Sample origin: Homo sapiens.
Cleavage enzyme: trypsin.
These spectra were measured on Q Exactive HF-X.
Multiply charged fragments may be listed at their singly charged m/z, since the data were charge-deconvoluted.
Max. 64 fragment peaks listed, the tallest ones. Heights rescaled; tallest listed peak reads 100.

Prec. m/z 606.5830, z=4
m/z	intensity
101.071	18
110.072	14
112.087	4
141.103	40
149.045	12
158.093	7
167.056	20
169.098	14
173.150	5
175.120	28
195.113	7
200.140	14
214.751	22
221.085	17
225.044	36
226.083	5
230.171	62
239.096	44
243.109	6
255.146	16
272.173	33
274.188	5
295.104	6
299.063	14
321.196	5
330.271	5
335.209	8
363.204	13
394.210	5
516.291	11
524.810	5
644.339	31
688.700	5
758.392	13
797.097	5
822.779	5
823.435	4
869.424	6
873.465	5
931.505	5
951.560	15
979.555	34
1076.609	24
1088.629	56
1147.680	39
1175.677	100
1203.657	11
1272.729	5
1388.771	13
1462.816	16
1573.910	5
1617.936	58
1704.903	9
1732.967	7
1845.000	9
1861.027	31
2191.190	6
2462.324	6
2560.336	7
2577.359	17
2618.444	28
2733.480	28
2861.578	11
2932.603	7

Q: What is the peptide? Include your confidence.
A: VQEK[TMT6plex]QHPVPPPAQNQNQVR
Probability correct: 0.99
Other contenders: -

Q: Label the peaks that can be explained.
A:
immonium Q: 101.071
immonium H: 110.072
immonium R-NH3: 112.087
y(1)-NH3: 158.093
y(1): 175.120
a(2): 200.140
tag ion: 230.171
y(2): 274.188
int PPPA: 363.204
int PPAQ: 394.210
y(4): 516.291
y(6): 758.392
y(7)-NH3: 869.424
a(6): 951.560
b(6): 979.555
b(7): 1076.609
a(8): 1147.680
b(8): 1175.677
b(9): 1272.729

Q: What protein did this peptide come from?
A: Zyxin (ZYX, Q15942), residues 325 to 343.

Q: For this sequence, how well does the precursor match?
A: m/z (calc) = 606.5831; error = -0.1 ppm.

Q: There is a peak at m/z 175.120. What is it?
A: Ion: y(1). m/z: 175.120. Corresponds to the last residue (R), charge 1+.

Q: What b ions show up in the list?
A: b6, b7, b8 and b9.